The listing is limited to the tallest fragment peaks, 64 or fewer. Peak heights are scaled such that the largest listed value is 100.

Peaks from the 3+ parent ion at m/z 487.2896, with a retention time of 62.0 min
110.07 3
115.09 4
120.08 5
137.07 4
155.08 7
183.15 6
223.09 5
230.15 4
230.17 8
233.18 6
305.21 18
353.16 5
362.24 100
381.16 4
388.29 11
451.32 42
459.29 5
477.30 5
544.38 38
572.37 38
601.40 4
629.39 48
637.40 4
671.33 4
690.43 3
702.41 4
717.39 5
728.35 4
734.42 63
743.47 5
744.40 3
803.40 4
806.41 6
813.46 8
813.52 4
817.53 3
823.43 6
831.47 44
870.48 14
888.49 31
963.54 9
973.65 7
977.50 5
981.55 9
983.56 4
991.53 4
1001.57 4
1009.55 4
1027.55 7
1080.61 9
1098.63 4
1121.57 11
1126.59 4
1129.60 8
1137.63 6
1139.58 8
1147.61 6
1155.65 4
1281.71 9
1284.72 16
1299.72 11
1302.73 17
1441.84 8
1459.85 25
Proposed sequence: [+304.2071]-GPLGPN[-17.0265]WK[+304.2071]
Conf.: 75%
Next best: anything else (prob. 25%)
Measured neutral mass: 1458.847 Da
Peak assignments: 451.32 -> y1, 637.40 -> y2, 734.42 -> y3, 831.47 -> y4, 888.49 -> y5, 1001.57 -> y6, 1098.63 -> y7, 362.24 -> b1, 459.29 -> b2, 572.37 -> b3, 629.39 -> b4, 1009.55 -> b7, 717.39 -> y3-NH3, 813.46 -> y4-H2O, 991.53 -> b7-H2O, 544.38 -> a3, 601.40 -> a4, 981.55 -> a7, 1459.85 -> parent, 155.08 -> GP internal, 381.16 -> PN[-17.0265]W internal, 305.21 -> whole tag

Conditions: organism=Rattus norvegicus. Conditions of this sample: material: hippocampus; time: aged (70 weeks old at start); tmt mix: ethanol gavage and water gavage rats; fraction: 5. The protease here was trypsin. Tandem mass spectra were obtained on Q Exactive HF.